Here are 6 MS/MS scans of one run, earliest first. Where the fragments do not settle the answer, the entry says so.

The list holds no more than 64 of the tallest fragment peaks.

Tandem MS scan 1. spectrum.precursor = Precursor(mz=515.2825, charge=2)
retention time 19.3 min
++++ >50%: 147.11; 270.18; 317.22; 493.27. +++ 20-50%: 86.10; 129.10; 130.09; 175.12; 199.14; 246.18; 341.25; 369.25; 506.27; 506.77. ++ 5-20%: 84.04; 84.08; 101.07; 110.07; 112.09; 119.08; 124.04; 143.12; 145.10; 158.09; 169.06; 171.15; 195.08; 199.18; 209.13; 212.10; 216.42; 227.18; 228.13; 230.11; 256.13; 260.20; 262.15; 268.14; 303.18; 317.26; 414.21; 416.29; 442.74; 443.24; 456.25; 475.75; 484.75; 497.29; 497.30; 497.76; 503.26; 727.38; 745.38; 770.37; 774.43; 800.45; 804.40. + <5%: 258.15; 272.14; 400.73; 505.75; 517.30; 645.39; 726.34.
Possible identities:
1. [+26.0157]-TQEKEQIK (55%)
Peaks accounted for: 84.04 [immonium E-H2O] | 84.08 [immonium K-NH3] | 86.10 [immonium L/I] | 101.07 [immonium Q] | 129.10 [y1-H2O] | 130.09 [y1-NH3] | 147.11 [y1] | 228.13 [a2] | 256.13 [b2] | 260.20 [y2] | 442.74 [y7-H2O²⁺] | 443.24 [y7-NH3²⁺] | 506.27 [p-H2O²⁺] | 506.77 [p-NH3²⁺] | 517.30 [y4] | 645.39 [y5] | 770.37 [b6] | 774.43 [y6]

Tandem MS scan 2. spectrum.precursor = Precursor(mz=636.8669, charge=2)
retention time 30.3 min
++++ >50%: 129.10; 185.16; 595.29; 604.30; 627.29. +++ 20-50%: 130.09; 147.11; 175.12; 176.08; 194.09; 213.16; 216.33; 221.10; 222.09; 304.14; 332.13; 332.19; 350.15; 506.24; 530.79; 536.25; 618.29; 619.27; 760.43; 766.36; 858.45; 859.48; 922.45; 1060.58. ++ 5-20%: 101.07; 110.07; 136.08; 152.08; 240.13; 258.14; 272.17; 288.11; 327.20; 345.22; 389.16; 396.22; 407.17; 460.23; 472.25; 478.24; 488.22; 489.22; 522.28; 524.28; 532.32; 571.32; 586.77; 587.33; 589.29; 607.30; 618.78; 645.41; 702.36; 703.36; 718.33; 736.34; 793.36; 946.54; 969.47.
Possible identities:
1. VINSVDIKQTR (99%)
Precursor error: -0.4 ppm
Taxon: Mus musculus
Order not shown by the fragments: S4-V5, K8-T10
Peaks accounted for: 101.07 [immonium Q] | 175.12 [y1] | 185.16 [a2] | 213.16 [b2] | 327.20 [b3] | 396.22 [b4-H2O] | 522.28 [y9-NH3²⁺] | 530.79 [y9²⁺] | 532.32 [y4] | 587.33 [y10²⁺] | 645.41 [y5] | 760.43 [y6] | 946.54 [y8] | 1060.58 [y9]

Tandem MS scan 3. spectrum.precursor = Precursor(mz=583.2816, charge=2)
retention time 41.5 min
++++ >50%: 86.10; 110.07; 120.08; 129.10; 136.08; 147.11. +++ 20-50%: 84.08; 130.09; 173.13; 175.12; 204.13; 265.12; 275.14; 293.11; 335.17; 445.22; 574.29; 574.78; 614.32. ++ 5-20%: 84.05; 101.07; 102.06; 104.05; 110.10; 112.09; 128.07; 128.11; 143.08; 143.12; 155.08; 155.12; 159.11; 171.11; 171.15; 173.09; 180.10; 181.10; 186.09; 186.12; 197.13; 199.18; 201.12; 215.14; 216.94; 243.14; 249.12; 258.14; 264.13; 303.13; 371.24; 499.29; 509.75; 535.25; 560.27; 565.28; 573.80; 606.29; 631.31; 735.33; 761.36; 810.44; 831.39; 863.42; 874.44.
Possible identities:
1. [+26.0157]-FEKEAAEMGK (80%)
Peaks accounted for: 84.05 [immonium E-H2O] | 84.08 [immonium K-NH3] | 102.06 [immonium E] | 104.05 [immonium M] | 120.08 [immonium F] | 129.10 [y1-H2O] | 130.09 [y1-NH3] | 147.11 [y1] | 186.12 [y2-H2O] | 204.13 [y2] | 275.14 [a2] | 303.13 [b2] | 335.17 [y3] | 535.25 [y5] | 560.27 [b4] | 606.29 [y6] | 631.31 [b5] | 735.33 [y7] | 831.39 [b7] | 863.42 [y8]

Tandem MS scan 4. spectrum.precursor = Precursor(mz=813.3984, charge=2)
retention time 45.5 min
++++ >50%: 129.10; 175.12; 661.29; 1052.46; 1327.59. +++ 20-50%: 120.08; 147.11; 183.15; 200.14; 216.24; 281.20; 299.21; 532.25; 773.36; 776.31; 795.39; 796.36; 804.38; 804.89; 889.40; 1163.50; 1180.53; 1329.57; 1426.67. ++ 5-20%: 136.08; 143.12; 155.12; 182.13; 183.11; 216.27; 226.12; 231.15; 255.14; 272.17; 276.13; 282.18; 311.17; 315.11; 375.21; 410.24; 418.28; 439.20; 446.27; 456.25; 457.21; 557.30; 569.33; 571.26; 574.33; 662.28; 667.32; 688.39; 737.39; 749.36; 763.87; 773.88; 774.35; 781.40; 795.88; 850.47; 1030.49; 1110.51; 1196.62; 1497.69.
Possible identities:
1. KAVFQYIDENQDR (99%)
Precursor error: -1.4 ppm
Taxon: Mus musculus
Order not shown by the fragments: N10-D12
Peaks accounted for: 120.08 [immonium F] | 136.08 [immonium Y] | 175.12 [y1] | 182.13 [b2-H2O] | 183.11 [b2-NH3] | 200.14 [b2] | 276.13 [internal FQ] | 281.20 [b3-H2O] | 282.18 [b3-NH3] | 299.21 [b3] | 418.28 [a4] | 446.27 [b4] | 532.25 [y4] | 557.30 [b5-NH3] | 574.33 [b5] | 661.29 [y5] | 737.39 [b6] | 749.36 [y12²⁺] | 776.31 [y6] | 804.89 [p-NH3²⁺] | 850.47 [b7] | 889.40 [y7] | 1052.46 [y8] | 1163.50 [y9-NH3] | 1180.53 [y9] | 1327.59 [y10] | 1426.67 [y11] | 1497.69 [y12]

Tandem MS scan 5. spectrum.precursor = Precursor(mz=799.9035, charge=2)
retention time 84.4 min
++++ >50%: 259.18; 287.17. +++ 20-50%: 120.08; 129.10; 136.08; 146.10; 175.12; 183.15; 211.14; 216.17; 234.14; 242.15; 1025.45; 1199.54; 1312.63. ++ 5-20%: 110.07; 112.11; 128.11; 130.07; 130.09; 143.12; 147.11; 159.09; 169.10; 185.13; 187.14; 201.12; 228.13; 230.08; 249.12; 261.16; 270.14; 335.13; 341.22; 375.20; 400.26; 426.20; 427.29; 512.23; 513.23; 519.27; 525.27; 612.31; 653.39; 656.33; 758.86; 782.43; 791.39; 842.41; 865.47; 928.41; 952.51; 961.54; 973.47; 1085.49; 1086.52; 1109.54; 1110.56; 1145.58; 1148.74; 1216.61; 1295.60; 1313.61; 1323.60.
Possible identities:
1. [+26.0157]-LFINNEWHDAVSK (80%)
Peaks accounted for: 110.07 [immonium H] | 112.11 [a1] | 120.08 [immonium F] | 129.10 [y1-H2O] | 130.09 [y1-NH3] | 147.11 [y1] | 159.09 [immonium W] | 228.13 [internal IN] | 234.14 [y2] | 259.18 [a2] | 261.16 [internal FI] | 287.17 [b2] | 375.20 [internal FIN] | 400.26 [b3] | 519.27 [y5] | 656.33 [y6] | 791.39 [p-NH3²⁺] | 842.41 [y7] | 1085.49 [y9] | 1199.54 [y10] | 1295.60 [y11-NH3] | 1312.63 [y11]

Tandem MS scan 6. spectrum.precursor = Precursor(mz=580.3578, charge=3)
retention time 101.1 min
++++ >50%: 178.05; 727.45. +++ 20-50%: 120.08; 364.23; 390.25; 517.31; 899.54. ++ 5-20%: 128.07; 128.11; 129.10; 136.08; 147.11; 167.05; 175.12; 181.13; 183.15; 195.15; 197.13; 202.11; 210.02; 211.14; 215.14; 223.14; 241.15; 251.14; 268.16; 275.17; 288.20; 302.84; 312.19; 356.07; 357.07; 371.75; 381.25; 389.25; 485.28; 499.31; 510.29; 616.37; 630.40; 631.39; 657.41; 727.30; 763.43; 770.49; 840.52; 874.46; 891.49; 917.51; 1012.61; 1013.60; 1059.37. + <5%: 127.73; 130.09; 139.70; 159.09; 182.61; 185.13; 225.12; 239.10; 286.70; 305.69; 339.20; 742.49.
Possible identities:
1. [+26.0157]-LLHPLGIELPLQTLR (80%)
Peaks accounted for: 175.12 [y1] | 183.15 [internal PL-CO] | 197.13 [internal TL-H2O] | 211.14 [internal PL] | 215.14 [internal TL] | 268.16 [internal PLG] | 288.20 [y2] | 339.20 [internal PLQ] | 364.23 [y6²⁺] | 381.25 [internal PLGI] | 389.25 [y3] | 390.25 [b3] | 485.28 [y8²⁺] | 499.31 [y4-H2O] | 510.29 [internal PLGIE] | 517.31 [y4] | 630.40 [y5] | 657.41 [b6] | 727.45 [y6] | 742.49 [a7] | 770.49 [b7] | 840.52 [y7] | 899.54 [b8] | 1012.61 [b9]

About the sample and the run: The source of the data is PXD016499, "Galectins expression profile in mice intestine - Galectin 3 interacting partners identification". The sample originates from Mus musculus. Conditions of this sample: strain: C57BL/6; material: jejunum enterocytes. The digesting enzyme was trypsin. Precursors were fragmented using HCD.